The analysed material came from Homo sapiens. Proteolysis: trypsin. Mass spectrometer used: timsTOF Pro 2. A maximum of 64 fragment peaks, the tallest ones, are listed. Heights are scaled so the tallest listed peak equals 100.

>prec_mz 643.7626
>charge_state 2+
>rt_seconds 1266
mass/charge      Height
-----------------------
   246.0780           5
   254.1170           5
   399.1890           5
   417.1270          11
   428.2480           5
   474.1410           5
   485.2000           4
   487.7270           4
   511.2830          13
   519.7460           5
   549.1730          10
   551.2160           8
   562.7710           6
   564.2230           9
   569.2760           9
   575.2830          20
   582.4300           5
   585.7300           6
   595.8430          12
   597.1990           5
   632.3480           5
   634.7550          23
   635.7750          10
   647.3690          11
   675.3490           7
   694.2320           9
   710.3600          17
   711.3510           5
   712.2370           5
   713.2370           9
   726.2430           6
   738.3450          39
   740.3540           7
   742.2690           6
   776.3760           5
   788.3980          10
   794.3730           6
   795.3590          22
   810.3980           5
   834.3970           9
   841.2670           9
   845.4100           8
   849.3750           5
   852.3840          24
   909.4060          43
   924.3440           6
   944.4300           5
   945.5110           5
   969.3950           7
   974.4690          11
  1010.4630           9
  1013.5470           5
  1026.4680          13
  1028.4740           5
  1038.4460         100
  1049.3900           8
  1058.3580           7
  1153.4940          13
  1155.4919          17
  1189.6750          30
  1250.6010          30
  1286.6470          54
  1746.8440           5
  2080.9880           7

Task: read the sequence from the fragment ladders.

The precursor has m/z 643.7626 and charge 2+, which gives a neutral mass of 1285.511 Da.

Starting from a proton (1.007), the b series reads from the N-terminus:
b ion 428.2480: +427.2407 = residues not identified by this step
b ion 575.2830: +147.0350 = M(+15.99)
b ion 738.3450: +163.0620 = Y
b ion 795.3590: +57.0140 = G
b ion 852.3840: +57.0250 = G
b ion 909.4060: +57.0220 = G
b ion 1038.4460: +129.0400 = E
MH+ - H2O - last b ion: 230.06 = possibly D + D

Together the steps give [427.2407]M[+15.9949]YGGGE[230.06], with each open stretch written as its mass.

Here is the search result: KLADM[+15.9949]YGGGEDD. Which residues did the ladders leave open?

427.2407 Da is KLAD, whose residues add up to 427.243.
230.06 Da is DD, whose residues add up to 230.054.
Calculated mass 1285.513 Da; observed 1285.511 Da.

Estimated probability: 99%
Explained peaks:
417.1270,y4-H2O
428.2480,b4
474.1410,y5-H2O
511.2830,b5-CH4SO
549.1730,y6
575.2830,b5
634.7550,parent-H2O++
694.2320,y7-H2O
712.2370,y7
738.3450,b6
795.3590,b7
841.2670,y8-H2O
845.4100,b9-CH4SO
852.3840,b8
909.4060,b9
1038.4460,b10